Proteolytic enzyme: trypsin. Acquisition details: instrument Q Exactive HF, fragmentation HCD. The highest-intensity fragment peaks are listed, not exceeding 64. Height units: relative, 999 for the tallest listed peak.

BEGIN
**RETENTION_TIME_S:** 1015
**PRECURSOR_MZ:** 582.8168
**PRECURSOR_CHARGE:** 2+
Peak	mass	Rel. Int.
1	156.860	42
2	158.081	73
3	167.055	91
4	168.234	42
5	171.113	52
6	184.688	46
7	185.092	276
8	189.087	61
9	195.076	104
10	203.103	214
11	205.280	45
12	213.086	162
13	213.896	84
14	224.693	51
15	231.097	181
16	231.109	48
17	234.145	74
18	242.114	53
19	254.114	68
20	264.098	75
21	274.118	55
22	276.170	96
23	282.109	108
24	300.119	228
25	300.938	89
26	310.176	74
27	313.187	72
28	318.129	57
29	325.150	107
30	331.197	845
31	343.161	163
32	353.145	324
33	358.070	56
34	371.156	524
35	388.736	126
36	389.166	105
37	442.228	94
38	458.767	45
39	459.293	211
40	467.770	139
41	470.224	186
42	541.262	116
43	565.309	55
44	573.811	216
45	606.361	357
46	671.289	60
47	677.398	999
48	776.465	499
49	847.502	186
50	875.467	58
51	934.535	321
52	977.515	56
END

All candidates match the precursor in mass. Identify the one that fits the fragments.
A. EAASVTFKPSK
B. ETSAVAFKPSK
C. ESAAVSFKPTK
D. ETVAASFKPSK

Choice B (ETSAVAFKPSK).

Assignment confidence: 99%
Fragment matches:
234.145: y2
331.197: y3
459.293: y4
606.361: y5
677.398: y6
776.465: y7
388.736: y7^2+
847.502: y8
934.535: y9
467.770: y9^2+
231.097: b2
318.129: b3
389.166: b4
313.187: y3-H2O
458.767: y9-H2O^2+
213.086: b2-H2O
300.119: b3-H2O
371.156: b4-H2O
470.224: b5-H2O
541.262: b6-H2O
203.103: a2
573.811: precursor-H2O^2+
171.113: int. AV
185.092: int. PS
189.087: int. TS
276.170: int. FK